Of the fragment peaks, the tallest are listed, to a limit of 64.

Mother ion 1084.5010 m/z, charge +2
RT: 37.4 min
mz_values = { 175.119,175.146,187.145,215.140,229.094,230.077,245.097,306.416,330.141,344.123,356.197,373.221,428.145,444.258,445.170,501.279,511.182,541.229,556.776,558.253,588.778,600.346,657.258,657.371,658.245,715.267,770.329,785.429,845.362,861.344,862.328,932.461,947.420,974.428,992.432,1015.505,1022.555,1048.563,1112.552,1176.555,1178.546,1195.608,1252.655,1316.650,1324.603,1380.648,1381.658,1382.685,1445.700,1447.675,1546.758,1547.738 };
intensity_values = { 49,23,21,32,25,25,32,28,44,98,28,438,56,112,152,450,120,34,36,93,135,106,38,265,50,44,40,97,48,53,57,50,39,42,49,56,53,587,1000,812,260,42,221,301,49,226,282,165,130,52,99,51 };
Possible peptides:
#1 ITGGNDTEGFPM[Oxidation]M[Oxidation]QGVGAPTR, probability 99%
Modified residues: oxidation on M12 and oxidation on M13 | Elemental formula: C89H142N26O33S2 | Theoretical neutral mass: 2166.9674 Da | Precursor error: +9.2 ppm | Precursor neutral mass: 2166.987 Da
Fragment annotation: 175.119 (y1), 187.145 (a2), 215.140 (b2), 229.094 (int(GGN)), 230.077 (int(ND)), 245.097 (int(PM[Oxidation])), 330.141 (int(TGGN)), 344.123 (int(GGND)), 356.197 (y3-NH3), 373.221 (y3), 444.258 (y4), 501.279 (y5), 541.229 (b6-NH3), 558.253 (b6), 588.778 (y11++), 600.346 (y6), 657.371 (y7), 770.329 (b8-H2O), 785.429 (y8), 845.362 (b9), 932.461 (y9), 974.428 (b10-H2O), 992.432 (b10), 1015.505 (y10-CH4SO), 1112.552 (y11-CH4SO), 1176.555 (y11), 1316.650 (y13-CH4SO), 1380.648 (y13), 1381.658 (y13 13C)

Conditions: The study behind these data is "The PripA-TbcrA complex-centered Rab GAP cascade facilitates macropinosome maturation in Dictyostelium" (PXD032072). The sample derives from Dictyostelium discoideum. The study identifies the PripA-TbcrA complex acting as a Rab GAP cascade during macropinosome maturation in Dictyostelium. Proteins bound to PripA-GFP were pulled down with anti-GFP beads, separated by SDS-PAGE, and each lane was cut into three slices for LC-MS/MS. Digestion protease: trypsin. How were the spectra acquired? On Q Exactive, using HCD.